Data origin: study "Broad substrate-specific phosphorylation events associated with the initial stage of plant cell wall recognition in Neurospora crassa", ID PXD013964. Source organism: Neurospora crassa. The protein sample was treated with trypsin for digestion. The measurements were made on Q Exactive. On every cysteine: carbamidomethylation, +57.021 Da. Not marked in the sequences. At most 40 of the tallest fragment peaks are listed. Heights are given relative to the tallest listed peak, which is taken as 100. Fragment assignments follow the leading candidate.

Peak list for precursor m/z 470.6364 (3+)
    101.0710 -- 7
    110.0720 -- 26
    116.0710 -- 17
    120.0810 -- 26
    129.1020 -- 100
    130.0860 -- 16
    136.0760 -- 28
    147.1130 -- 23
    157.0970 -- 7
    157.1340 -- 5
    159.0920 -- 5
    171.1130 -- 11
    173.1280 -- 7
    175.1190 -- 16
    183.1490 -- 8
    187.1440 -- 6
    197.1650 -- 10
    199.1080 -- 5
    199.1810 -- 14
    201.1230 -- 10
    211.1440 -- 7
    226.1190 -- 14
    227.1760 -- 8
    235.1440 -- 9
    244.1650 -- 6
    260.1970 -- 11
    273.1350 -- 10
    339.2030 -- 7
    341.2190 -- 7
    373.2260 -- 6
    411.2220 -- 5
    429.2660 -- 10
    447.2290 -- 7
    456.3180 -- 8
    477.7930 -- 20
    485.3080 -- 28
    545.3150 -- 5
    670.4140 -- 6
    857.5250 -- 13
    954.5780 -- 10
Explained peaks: 147.11 y1 +K; 260.20 y2 +L; 485.31 y4 +PQ; 857.53 y7 +PFK; 429.27 y7++; 954.58 y8 +P; 477.79 y8++; 456.32 b4; 129.10 y1-H2O; 130.09 y1-NH3; 339.20 int. PQL; 373.23 int. PFK; 101.07 immonium Q; 120.08 immonium F
Interpretation: KLITPPFKPQLK - fairly high
Mods: none
Chemical formula: C69H116N16O15
Calculated mass: 1408.8806 Da
Intensity explained: 52%
Cleavages seen: 5 of 11
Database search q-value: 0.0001
Source protein: non-specific serine/threonine protein kinase (stk-10, V5IQP2)
Position in protein: 620-631
Protein's organism: Neurospora crassa
Neutral mass: 1408.887 Da